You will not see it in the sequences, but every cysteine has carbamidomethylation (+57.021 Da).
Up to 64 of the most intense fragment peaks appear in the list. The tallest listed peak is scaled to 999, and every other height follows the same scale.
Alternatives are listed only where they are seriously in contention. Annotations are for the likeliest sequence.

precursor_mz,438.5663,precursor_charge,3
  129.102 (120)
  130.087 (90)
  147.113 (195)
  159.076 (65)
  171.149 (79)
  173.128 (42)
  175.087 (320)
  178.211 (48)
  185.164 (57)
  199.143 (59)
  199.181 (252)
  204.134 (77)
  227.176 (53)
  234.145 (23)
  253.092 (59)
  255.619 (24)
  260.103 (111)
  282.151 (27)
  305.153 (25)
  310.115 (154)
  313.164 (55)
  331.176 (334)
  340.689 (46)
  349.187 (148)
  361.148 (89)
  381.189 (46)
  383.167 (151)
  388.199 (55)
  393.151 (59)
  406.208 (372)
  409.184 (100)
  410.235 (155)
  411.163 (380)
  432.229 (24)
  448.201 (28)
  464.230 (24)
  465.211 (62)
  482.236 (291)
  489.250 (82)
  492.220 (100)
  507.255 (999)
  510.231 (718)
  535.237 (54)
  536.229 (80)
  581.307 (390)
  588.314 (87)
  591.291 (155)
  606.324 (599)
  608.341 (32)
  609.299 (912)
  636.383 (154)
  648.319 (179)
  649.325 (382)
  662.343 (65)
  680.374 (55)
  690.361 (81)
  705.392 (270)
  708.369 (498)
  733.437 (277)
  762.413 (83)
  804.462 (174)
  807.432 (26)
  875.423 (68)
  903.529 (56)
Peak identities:
* 147.113 = y1 +K
* 349.187 = y2 +W(ox)
* 406.208 = y3 +G
* 507.255 = y4 +T
* 606.324 = y5 +V
* 705.392 = y6 +V
* 804.462 = y7 +V
* 903.529 = y8 +V
* 159.076 = b2 +TG
* 411.163 = b4 +DH
* 510.231 = b5 +V
* 255.619 = b5^2+
* 609.299 = b6 +V
* 305.153 = b6^2+
* 708.369 = b7 +V
* 807.432 = b8 +V
* 129.102 = y1-18
* 130.087 = y1-17
* 331.176 = y2-18
* 388.199 = y3-18
* 489.250 = y4-18
* 588.314 = y5-18
* 393.151 = b4-18
* 492.220 = b5-18
* 591.291 = b6-18
* 690.361 = b7-18
* 383.167 = a4
* 482.236 = a5
* 581.307 = a6
* 680.374 = a7
* 171.149 = internal VV-28
* 199.143 = internal VV
* 253.092 = internal DH
* 260.103 = internal GW(ox)
* 310.115 = internal GDH
* 361.148 = internal TGW(ox)
* 409.184 = internal GDHV
Proposed sequence: TGDHVVVVTGW(ox)K
Reliability: 0.90
Modifications: oxidation on W11
Molecular formula: C59H92N16O18
Calculated mass: 1312.6776 Da
Error: -0.4 ppm
Backbone bonds with an ion: 9 of 11
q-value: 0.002
Protein: Pyruvate kinase (LOC113500423, A0A7E5W8P4)
Protein's organism: Trichoplusia ni
Precursor neutral mass: 1312.677 Da
Residues the ladder does not order: T1-G2, D3-H4

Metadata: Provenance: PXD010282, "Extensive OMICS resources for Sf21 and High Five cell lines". The study covers Spodoptera frugiperda and Trichoplusia ni. enzyme=trypsin. Charge deconvolution was applied to those fragments whose charge was readable.